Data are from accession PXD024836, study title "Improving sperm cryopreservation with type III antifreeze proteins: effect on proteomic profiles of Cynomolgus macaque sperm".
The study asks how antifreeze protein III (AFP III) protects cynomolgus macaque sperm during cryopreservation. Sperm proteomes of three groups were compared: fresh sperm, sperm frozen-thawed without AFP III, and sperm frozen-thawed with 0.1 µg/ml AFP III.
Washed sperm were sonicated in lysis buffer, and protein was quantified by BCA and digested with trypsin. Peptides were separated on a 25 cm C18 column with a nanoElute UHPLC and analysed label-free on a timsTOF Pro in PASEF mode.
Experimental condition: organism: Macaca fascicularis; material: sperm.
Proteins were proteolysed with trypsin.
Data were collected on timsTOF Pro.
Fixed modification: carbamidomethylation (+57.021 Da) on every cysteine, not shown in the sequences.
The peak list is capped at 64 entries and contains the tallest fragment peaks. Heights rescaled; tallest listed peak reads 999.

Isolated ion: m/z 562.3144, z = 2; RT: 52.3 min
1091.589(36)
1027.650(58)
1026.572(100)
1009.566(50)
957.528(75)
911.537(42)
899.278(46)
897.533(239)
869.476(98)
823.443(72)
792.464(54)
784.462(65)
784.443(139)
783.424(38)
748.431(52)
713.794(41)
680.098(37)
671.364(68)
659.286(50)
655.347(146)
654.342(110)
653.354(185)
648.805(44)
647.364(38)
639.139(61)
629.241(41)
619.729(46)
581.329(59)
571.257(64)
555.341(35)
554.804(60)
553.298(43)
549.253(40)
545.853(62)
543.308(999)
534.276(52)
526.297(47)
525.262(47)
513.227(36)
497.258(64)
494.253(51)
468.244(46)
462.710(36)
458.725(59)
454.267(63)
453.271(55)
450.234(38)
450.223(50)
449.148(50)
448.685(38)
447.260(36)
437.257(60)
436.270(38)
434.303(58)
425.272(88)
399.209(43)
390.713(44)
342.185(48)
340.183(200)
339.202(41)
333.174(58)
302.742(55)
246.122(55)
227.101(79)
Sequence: PELLQPLEGK (confidence 99%)
Modifications: none
Theoretical neutral mass: 1122.6285 Da
Precursor mass error: -12.7 ppm
Matched intensity: 49%
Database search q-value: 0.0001
Order not shown by the fragments: P6-L7, E8-K10
Explained peaks: 333.174 [y3], 543.308 [y5], 671.364 [y6], 784.462 [y7], 897.533 [y8], 1026.572 [y9], 227.101 [b2], 340.183 [b3], 453.271 [b4], 581.329 [b5], 653.354 [y6-H2O], 654.342 [y6-NH3], 1009.566 [y9-NH3], 425.272 [a4], 339.202 [int(LQP)], 468.244 [int(QPLE)]